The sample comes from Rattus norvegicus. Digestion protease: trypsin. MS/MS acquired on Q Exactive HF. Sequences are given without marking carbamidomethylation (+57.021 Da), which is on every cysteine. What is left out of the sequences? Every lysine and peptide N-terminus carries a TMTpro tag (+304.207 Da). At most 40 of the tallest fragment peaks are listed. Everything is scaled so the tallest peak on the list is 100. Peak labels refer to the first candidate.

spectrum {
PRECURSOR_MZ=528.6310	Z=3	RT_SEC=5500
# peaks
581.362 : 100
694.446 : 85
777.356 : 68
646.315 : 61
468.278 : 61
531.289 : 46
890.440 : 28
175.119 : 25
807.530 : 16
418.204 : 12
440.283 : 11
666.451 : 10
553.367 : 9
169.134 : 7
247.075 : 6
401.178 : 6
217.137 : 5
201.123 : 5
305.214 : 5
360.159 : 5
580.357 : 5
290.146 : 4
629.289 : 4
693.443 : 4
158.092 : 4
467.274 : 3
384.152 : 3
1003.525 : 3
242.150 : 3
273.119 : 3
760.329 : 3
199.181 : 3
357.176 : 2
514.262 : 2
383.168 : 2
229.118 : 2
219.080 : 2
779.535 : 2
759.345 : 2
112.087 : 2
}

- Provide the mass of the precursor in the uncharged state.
  Take the m/z, subtract 1.00728, multiply what remains by 3, and you get 1582.871 Da.

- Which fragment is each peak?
  112.087 [imm R-17], 158.092 [y1-17], 175.119 [y1], 201.123 [internal-DL-28], 219.080 [internal-MD-28], 229.118 [internal-DL], 242.150 [internal-LQ], 247.075 [internal-MD], 273.119 [y2-17], 290.146 [y2], 305.214 [whole tag], 357.176 [internal-DLQ], 360.159 [internal-LMD], 401.178 [y3-17], 418.204 [y3], 440.283 [a1], 468.278 [b1], 514.262 [y4-17], 531.289 [y4], 553.367 [a2], 581.362 [b2], 629.289 [y5-17], 646.315 [y5], 666.451 [a3], 694.446 [b3], 759.345 [y6-18], 760.329 [y6-17], 777.356 [y6], 779.535 [a4], 807.530 [b4], 890.440 [y7], 1003.525 [y8]

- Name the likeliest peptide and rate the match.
  YLLLMDLQDR
Confidence in the match: 99%